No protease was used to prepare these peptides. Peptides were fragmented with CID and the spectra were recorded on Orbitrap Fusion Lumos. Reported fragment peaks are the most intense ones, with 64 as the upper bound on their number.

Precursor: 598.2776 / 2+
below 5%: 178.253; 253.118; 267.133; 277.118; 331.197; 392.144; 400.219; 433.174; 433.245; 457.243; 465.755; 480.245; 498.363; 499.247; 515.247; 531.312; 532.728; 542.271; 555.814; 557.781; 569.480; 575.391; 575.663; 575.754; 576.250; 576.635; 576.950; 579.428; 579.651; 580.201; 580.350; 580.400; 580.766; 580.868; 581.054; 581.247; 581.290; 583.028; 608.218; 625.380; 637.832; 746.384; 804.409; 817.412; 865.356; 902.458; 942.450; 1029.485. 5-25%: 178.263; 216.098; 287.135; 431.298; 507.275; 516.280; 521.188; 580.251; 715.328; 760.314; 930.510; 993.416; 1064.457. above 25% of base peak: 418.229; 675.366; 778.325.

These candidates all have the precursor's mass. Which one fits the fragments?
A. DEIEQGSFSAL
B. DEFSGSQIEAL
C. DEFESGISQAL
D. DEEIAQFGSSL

C
Matched b and y ion counts: 3 for A, 4 for B, 12 for C and 1 for D.

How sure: confident
Marked peaks: 331.197 = y3; 418.229 = y4; 531.312 = y5; 675.366 = y7; 804.409 = y8; 392.144 = b3; 521.188 = b4; 608.218 = b5; 778.325 = b7; 865.356 = b8; 993.416 = b9; 1064.457 = b10; 400.219 = y4-H2O; 760.314 = b7-H2O; 216.098 = internal-SQ; 277.118 = internal-EF; 287.135 = internal-SQA